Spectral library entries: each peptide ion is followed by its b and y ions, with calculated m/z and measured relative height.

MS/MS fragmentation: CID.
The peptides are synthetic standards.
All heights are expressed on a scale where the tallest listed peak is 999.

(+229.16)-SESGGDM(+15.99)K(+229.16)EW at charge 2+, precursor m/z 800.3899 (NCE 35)
| 317.202 | 60 | b1
| 446.245 | 220 | b2
| 505.744 | 30 | y6++
| 533.277 | 70 | b3
| 534.255 | 10 | y7++
| 590.298 | 50 | b4
| 633.824 | 110 | b8++
| 647.320 | 30 | b5
| 691.398 | 100 | y3
| 698.345 | 420 | b9++
| 762.347 | 999 | b6
| 838.433 | 450 | y4
| 909.382 | 30 | b7
| 953.460 | 10 | y5
| 1010.481 | 30 | y6
| 1067.503 | 60 | y7
| 1154.535 | 150 | y8
| 1283.578 | 40 | y9

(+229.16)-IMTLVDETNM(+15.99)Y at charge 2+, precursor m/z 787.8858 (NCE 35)
| 329.117 | 111 | y2
| 343.254 | 74 | b1
| 443.159 | 111 | y3
| 474.295 | 111 | b2
| 544.207 | 148 | y4
| 575.342 | 111 | b3
| 673.250 | 74 | y5
| 688.427 | 999 | b4
| 887.345 | 74 | y7
| 902.522 | 148 | b6
| 1031.564 | 296 | b7
| 1101.477 | 37 | y9
| 1132.612 | 222 | b8
| 1232.517 | 37 | y10
| 1246.655 | 185 | b9

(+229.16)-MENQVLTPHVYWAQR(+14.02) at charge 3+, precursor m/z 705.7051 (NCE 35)
| 317.193 | 30 | y2
| 361.211 | 100 | b1
| 388.230 | 70 | y3
| 418.724 | 20 | y6++
| 487.254 | 290 | y7++
| 490.253 | 170 | b2
| 535.780 | 999 | y8++
| 574.310 | 270 | y4
| 586.304 | 220 | y9++
| 604.296 | 90 | b3
| 640.337 | 390 | b9++
| 642.846 | 150 | y10++
| 689.871 | 450 | b10++
| 692.380 | 100 | y11++
| 732.355 | 609 | b4
| 737.373 | 819 | y5
| 756.410 | 140 | y12++
| 771.403 | 190 | b11++
| 813.431 | 140 | y13++
| 831.423 | 639 | b5
| 836.441 | 679 | y6
| 864.443 | 120 | b12++
| 877.952 | 30 | y14++
| 899.961 | 100 | b13++
| 944.507 | 549 | b6
| 963.990 | 160 | b14++
| 973.500 | 200 | y7
| 1045.555 | 769 | b7
| 1070.553 | 869 | y8
| 1142.608 | 10 | b8
| 1171.601 | 250 | y9
| 1284.685 | 70 | y10

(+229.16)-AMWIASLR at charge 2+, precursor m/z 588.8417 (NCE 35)
| 175.119 | 170 | y1
| 288.203 | 70 | y2
| 301.207 | 440 | b1
| 375.235 | 70 | y3
| 432.248 | 400 | b2
| 446.272 | 170 | y4
| 559.356 | 380 | y5
| 618.327 | 889 | b3
| 731.411 | 899 | b4
| 745.436 | 619 | y6
| 802.448 | 999 | b5
| 876.476 | 809 | y7
| 889.480 | 789 | b6
| 1002.564 | 160 | b7

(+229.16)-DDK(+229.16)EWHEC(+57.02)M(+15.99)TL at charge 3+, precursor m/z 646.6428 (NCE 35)
| 345.197 | 107 | b1
| 409.245 | 71 | b3++
| 460.224 | 214 | b2
| 473.766 | 571 | b4++
| 540.216 | 143 | y4
| 566.806 | 464 | b5++
| 635.335 | 892 | b6++
| 699.856 | 999 | b7++
| 739.852 | 143 | y9++
| 779.872 | 321 | b8++
| 797.366 | 71 | y10++
| 806.317 | 71 | y6
| 853.389 | 178 | b9++
| 992.396 | 71 | y7

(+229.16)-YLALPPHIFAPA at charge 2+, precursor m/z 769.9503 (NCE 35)
| 511.305 | 140 | b7++
| 567.847 | 160 | b8++
| 577.355 | 10 | b3
| 641.381 | 310 | b9++
| 676.900 | 999 | b10++
| 690.439 | 90 | b4
| 725.426 | 30 | b11++
| 752.409 | 30 | y7
| 849.462 | 40 | y8
| 1021.603 | 20 | b7
| 1134.687 | 10 | b8
| 1352.793 | 10 | b10